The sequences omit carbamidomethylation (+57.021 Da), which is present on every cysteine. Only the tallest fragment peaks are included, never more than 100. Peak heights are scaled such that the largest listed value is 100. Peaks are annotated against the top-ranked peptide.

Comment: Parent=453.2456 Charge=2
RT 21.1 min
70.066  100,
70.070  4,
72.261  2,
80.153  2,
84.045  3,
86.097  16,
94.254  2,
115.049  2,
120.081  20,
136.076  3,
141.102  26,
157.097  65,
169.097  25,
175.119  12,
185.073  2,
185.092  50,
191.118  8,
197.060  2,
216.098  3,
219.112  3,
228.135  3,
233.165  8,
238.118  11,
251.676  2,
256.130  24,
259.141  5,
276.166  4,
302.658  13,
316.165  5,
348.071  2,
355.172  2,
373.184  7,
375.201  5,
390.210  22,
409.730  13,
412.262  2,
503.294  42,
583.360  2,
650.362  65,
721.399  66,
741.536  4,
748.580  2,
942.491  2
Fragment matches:
- y1+ +R, 175.119
- y2+ +T, 276.166
- y3+ +N, 390.210
- y4+ +I, 503.294
- y5+ +F, 650.362
- y6+ +A, 721.399
- y7++ +P, 409.730
- b2+ +SP, 185.092
- b3+ +A, 256.130
- y2-NH3+, 259.141
- y3-NH3+, 373.184
- b3-H2O+, 238.118
- a2+, 157.097
- a3+, 228.135
- int(PA-CO), 141.102
- int(PA), 169.097
- int(AF-CO), 191.118
- int(NT), 216.098
- int(AF), 219.112
- int(PAF), 316.165
- int(FIN), 375.201
- imm(P), 70.066
- imm(L/I), 86.097
- imm(F), 120.081
Peptide: SPAFINTR, probability 99%
Mods: none
Calculated mass: 904.4767 Da
Mass error: -0.0 ppm
Explained intensity: 90%
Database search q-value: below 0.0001
Species: Echinococcus multilocularis
Neutral mass: 904.477 Da

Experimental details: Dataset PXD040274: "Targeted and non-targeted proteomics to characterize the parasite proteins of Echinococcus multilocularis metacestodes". Sampled organism(s): Echinococcus multilocularis. The study characterises the proteome of in vitro grown Echinococcus multilocularis metacestodes, comparing vesicle tissue, vesicle fluid and conditioned culture medium, plus vesicle fluid from infected mice, and uses targeted proteomics to follow uptake of HA-tagged antigen B subunits. Sample details: material: metacestode vesicle tissue; method: nanoLC C18, Q Exactive, data-dependent label-free. Cleaved with trypsin. Fragmentation technique: HCD.